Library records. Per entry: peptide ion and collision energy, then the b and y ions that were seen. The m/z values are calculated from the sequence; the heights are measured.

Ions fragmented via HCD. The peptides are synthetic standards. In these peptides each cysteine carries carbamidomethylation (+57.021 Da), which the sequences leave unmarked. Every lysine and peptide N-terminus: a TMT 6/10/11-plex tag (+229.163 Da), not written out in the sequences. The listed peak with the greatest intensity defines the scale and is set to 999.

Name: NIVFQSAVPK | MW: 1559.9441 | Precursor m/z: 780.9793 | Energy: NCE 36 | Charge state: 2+
Ion m/z	abundance	annotation
1104.661	40	y8
1088.630	150	b8
1005.593	70	y7
989.562	140	b7
918.525	80	b6
858.525	40	y6
831.493	100	b5
730.466	80	y5
703.434	120	b4
643.434	40	y4
572.397	80	y3
556.366	300	b3
473.328	999	y2
457.297	310	b2
376.276	70	y1
344.213	250	b1
END

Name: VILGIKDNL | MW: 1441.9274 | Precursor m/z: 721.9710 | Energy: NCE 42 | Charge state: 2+
Ion m/z	abundance	annotation
1114.703	110	y8
1001.619	140	y7
888.535	190	y6
831.514	40	y5
725.512	110	b5
718.430	170	y4
656.424	50	b8^2
612.428	300	b4
599.402	170	b7^2
555.407	210	b3
541.889	40	b6^2
442.323	559	b2
329.239	999	b1
END

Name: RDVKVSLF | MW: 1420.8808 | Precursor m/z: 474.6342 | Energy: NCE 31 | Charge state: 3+
Ion m/z	abundance	annotation
1036.624	54	y7
921.597	193	y6
822.529	43	y5
628.908	515	b7^2
600.367	54	b3
572.366	999	b6^2
528.850	311	b5^2
501.298	107	b2
479.316	311	b4^2
386.271	75	b1
279.170	215	y2
251.153	472	b2^2
193.639	97	b1^2
166.086	731	y1
END

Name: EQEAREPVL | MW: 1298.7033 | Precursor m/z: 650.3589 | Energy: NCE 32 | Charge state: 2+
Ion m/z	abundance	annotation
972.495	140	b6
941.505	110	y8
813.446	40	y7
687.351	110	b4
684.404	350	y6
616.314	450	b3
613.367	30	y5
584.812	689	b8^2
535.277	589	b7^2
486.751	999	b6^2
457.266	30	y4
422.230	380	b5^2
359.213	230	b1
328.223	400	y3
231.170	90	y2
132.102	40	y1
END

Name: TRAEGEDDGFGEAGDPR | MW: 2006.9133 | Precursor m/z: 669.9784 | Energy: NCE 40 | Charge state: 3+
Ion m/z	abundance	annotation
1364.628	10	b11
1307.607	10	b10
1160.538	50	b9
1103.517	50	b8
988.490	30	b7
873.463	10	b6
868.882	40	b15^2
811.368	10	b14^2
782.857	20	b13^2
747.339	80	b12^2
701.321	20	y7
687.399	20	b4
682.818	100	b11^2
654.307	50	b10^2
580.773	70	b9^2
552.262	210	b8^2
494.749	130	b7^2
487.319	10	b2
437.235	30	b6^2
344.203	20	b4^2
272.172	999	y2
244.163	10	b2^2
175.119	270	y1
END

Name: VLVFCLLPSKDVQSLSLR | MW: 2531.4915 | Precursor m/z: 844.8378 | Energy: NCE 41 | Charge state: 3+
Ion m/z	abundance	annotation
1571.932	30	y12
1458.848	270	y11
1361.795	40	y10
1274.763	30	y9
1102.637	30	y17^2
1074.658	120	b7
1046.095	30	y16^2
996.561	60	y15^2
979.581	20	b13^2
961.574	240	b6
923.027	50	y14^2
917.505	90	y8
915.552	20	b12^2
866.018	120	b11^2
848.490	509	b5
843.012	20	y13^2
802.478	669	y7
786.470	110	y12^2
729.927	440	y11^2
703.410	80	y6
688.460	569	b4
681.401	40	y10^2
637.885	20	y9^2
575.351	110	y5
541.391	959	b3
488.319	80	y4
442.323	969	b2
375.235	100	y3
329.239	999	b1
288.203	70	y2
175.119	370	y1
END

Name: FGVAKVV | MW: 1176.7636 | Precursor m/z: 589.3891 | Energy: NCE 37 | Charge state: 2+
Ion m/z	abundance	annotation
801.540	410	y6
744.518	80	y5
645.450	370	y4
604.366	310	b4
574.413	270	y3
533.328	500	b3
530.850	729	b6^2
481.315	999	b5^2
434.260	320	b2
377.239	619	b1
217.155	10	y2
END